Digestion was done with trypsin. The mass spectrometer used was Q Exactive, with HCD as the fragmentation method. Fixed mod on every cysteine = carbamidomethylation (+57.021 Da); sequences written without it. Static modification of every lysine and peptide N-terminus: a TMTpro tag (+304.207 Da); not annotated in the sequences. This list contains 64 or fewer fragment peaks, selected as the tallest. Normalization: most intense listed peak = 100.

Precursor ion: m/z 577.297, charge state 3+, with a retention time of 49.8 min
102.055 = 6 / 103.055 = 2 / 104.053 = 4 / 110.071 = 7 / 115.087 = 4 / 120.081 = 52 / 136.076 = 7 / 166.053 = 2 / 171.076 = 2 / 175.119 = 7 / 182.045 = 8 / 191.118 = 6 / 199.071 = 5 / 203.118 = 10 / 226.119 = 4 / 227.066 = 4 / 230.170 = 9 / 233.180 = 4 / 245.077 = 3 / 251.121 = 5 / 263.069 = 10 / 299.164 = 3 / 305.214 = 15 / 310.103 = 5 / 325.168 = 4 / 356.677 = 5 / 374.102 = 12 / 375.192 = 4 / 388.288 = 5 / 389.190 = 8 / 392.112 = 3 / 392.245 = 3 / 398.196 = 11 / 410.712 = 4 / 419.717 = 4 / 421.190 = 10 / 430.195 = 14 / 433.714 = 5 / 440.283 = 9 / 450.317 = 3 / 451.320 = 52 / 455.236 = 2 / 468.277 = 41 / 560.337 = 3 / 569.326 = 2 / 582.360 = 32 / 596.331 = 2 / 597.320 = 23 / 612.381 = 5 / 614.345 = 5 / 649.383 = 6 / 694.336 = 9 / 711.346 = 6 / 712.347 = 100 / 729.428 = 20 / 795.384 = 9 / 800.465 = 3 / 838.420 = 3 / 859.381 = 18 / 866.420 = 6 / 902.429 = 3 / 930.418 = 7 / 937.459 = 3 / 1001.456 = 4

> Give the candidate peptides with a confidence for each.
YEDM(+15.99)AAFMK
Confidence: 99%

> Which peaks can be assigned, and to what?
| m/z | ion |
|---|---|
| 102.055 | imm(E) |
| 104.053 | imm(M) |
| 120.081 | imm(F) |
| 136.076 | imm(Y) |
| 227.066 | ED-H2O internal |
| 245.077 | ED internal |
| 263.069 | DM(+15.99) internal |
| 305.214 | intact tag |
| 374.102 | EDM(+15.99)-H2O internal |
| 392.112 | EDM(+15.99) internal |
| 421.190 | AAFM internal |
| 440.283 | a(1) |
| 451.320 | y(1) |
| 468.277 | b(1) |
| 569.326 | a(2) |
| 582.360 | y(2) |
| 597.320 | b(2) |
| 694.336 | b(3)-H2O |
| 712.347 | b(3) |
| 729.428 | y(3) |
| 795.384 | b(4)-CH4SO |
| 800.465 | y(4) |
| 859.381 | b(4) |
| 866.420 | b(5)-CH4SO |
| 902.429 | a(5) |
| 930.418 | b(5) |
| 937.459 | b(6)-CH4SO |
| 1001.456 | b(6) |